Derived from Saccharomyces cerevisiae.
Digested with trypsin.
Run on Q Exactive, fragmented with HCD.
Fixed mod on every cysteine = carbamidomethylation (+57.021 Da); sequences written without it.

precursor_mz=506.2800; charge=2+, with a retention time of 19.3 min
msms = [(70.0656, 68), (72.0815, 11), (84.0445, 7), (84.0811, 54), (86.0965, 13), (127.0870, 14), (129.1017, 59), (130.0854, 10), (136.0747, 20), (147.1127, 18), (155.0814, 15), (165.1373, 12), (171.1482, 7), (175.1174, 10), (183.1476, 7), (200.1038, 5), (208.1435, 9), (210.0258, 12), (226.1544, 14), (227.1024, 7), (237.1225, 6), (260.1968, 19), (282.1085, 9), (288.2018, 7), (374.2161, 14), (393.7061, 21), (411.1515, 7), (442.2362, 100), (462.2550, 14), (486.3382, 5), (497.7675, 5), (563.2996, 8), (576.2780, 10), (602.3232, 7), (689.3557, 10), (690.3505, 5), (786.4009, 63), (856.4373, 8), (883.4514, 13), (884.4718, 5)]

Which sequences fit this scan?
{"KPPLSDAQR": "99%"}

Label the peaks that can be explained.
y1 at 175.1174; y3 at 374.2161; y5 at 576.2780; y6 at 689.3557; y7 at 786.4009; y7^2 at 393.7061; y8 at 883.4514; y8^2 at 442.2362; b2 at 226.1544; b2-18 at 208.1435; parent-17^2 at 497.7675; int. AQ at 200.1038; Imm-P at 70.0656; Imm-Q-17 at 84.0445; Imm-K-17 at 84.0811; Imm-L/I at 86.0965

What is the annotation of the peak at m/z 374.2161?
Ion y3 is the peak at m/z 374.2161: the last 3 residues (AQR), charge 1+.

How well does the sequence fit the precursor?
theoretical_mz=506.2827; error=-5.4 ppm.

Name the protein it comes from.
Nuclear polyadenylated RNA-binding protein 3 (NAB3, P38996), residues 281 to 289.